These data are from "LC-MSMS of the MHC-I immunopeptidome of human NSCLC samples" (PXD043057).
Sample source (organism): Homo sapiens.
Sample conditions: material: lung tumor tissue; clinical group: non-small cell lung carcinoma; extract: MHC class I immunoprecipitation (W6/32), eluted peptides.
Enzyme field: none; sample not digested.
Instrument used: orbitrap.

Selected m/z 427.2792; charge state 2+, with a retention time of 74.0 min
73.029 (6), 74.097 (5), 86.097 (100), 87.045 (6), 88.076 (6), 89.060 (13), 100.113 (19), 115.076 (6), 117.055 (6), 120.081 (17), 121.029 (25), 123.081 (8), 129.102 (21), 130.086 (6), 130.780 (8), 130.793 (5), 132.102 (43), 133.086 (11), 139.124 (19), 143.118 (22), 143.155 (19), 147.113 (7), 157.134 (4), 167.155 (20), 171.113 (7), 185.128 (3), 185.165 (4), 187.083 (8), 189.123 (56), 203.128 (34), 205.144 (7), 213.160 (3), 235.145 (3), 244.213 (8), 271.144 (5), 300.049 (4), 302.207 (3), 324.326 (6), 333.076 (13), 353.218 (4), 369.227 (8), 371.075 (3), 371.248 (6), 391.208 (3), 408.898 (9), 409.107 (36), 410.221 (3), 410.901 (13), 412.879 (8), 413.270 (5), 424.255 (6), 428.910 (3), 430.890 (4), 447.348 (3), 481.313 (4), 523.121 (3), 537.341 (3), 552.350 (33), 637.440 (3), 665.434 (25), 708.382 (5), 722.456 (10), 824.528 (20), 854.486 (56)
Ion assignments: 132.102 -> y1 +L; 189.123 -> y2 +G; 302.207 -> y3 +L; 481.313 -> b5; 552.350 -> b6 +A; 665.434 -> b7 +L; 722.456 -> b8 +G; 171.113 -> y2-H2O; 353.218 -> b8-NH3^2+; 637.440 -> a7; 424.255 -> internal-PLAAA; 537.341 -> internal-PLAAAL; 86.097 -> immonium L/I
Candidates, best first:
1. KPLAAALGL, 99%
Modified residues: none | Elemental formula: C40H72N10O10 | Calculated mass: 852.5433 Da | Residues whose order the peaks leave open: K1-A5